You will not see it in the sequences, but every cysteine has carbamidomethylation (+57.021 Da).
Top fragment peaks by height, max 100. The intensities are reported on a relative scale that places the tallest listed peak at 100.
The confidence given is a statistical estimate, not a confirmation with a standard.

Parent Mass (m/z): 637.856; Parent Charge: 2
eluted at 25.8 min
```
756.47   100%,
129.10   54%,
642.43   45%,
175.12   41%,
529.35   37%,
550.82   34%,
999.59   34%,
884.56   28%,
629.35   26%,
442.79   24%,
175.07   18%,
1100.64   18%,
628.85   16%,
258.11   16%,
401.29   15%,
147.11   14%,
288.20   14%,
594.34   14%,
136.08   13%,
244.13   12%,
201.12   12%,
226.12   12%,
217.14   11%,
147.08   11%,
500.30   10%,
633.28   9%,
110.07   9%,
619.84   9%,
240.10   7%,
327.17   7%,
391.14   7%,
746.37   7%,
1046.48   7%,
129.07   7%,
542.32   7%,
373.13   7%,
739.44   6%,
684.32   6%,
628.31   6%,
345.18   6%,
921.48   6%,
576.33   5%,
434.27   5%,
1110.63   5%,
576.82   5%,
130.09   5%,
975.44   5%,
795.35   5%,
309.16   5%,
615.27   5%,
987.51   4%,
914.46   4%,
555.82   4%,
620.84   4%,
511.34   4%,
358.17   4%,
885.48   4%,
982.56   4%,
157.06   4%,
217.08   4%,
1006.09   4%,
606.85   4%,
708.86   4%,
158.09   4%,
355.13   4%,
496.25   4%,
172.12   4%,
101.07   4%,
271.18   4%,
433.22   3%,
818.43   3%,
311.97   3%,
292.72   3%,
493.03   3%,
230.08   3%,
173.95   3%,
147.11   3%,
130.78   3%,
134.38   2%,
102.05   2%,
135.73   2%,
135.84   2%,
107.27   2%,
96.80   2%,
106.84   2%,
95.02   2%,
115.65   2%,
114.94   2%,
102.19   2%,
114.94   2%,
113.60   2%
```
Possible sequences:
- SSTDKNIQILR: confident, 99%
Modified residues: none
Molecular formula: C53H95N17O19
Theoretical neutral mass: 1273.6990 Da
Matched intensity: 67%
Bonds covered: 10 of 10
Neutral mass: 1273.697 Da
Order not fixed by the main ion series: none
Identified fragments: imm(Q) at 101.07, a2 at 147.08, b2-H2O at 157.06, y1-NH3 at 158.09, b2 at 175.07, y1 at 175.12, TD internal at 217.08, DK internal at 244.13, b3-H2O at 258.11, y2-NH3 at 271.18, y2 at 288.20, TDK-H2O internal at 327.17, TDK internal at 345.18, DKN internal at 358.17, b4-H2O at 373.13, b4 at 391.14, y3 at 401.29, y7-NH3(2+) at 434.27, y7(2+) at 442.79, y8(2+) at 500.30, y4-H2O at 511.34, y4 at 529.35, y9-NH3(2+) at 542.32, y9(2+) at 550.82, y10(2+) at 594.34, b6-H2O at 615.27, p-H2O(2+) at 628.85, p-NH3(2+) at 629.35, b6 at 633.28, y5 at 642.43, y6-NH3 at 739.44, b7 at 746.37, y6 at 756.47, y7 at 884.56, y8-NH3 at 982.56, b9 at 987.51, y8 at 999.59, y9 at 1100.64

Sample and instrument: This sample is of Prevotella intermedia ATCC 25611 = DSM 20706 origin. Cleavage enzyme: trypsin. Acquisition instrument: Orbitrap Fusion Lumos.